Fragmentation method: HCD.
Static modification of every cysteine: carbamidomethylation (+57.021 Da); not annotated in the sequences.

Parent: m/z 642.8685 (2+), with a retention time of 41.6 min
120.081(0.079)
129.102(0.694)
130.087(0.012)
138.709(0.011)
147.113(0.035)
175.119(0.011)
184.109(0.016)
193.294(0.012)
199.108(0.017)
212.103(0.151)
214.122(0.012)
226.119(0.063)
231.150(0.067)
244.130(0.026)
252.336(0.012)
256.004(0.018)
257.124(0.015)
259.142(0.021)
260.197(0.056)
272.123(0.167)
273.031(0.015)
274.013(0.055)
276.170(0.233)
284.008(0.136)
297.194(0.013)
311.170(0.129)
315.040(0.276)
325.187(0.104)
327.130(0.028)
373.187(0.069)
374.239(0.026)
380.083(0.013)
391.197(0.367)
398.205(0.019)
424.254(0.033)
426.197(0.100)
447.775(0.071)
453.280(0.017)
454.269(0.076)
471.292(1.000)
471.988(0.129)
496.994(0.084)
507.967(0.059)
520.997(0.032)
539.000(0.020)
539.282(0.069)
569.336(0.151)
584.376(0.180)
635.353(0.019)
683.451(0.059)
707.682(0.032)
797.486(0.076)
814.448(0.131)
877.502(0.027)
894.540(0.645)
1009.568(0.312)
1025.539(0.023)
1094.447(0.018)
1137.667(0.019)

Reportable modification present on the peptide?
Negative.

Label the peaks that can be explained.
147.11,y1 +K
260.20,y2 +L
374.24,y3 +N
471.29,y4 +P
584.38,y5 +I
683.45,y6 +V
797.49,y7 +N
894.54,y8 +P
447.78,y8 2+
1009.57,y9 +D
1137.67,y10 +K
569.34,y10 2+
276.17,b2 +FK
391.20,b3 +D
814.45,b7
1025.54,b9 +PN
129.10,y1-H2O
130.09,y1-NH3
453.28,y4-H2O
454.27,y4-NH3
259.14,b2-NH3
373.19,b3-H2O
184.11,int. PN-CO
212.10,int. PN
244.13,int. KD
311.17,int. PNV
325.19,int. IPN
327.13,int. DPN
424.25,int. PNVI
426.20,int. DPNV
635.35,int. PNVIPN
120.08,immonium F

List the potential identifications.
FKDPNVIPNLK, 0.99

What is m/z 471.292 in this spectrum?
m/z 471.292 is assigned as y4, that is, the last 4 residues (PNLK), charge 1+.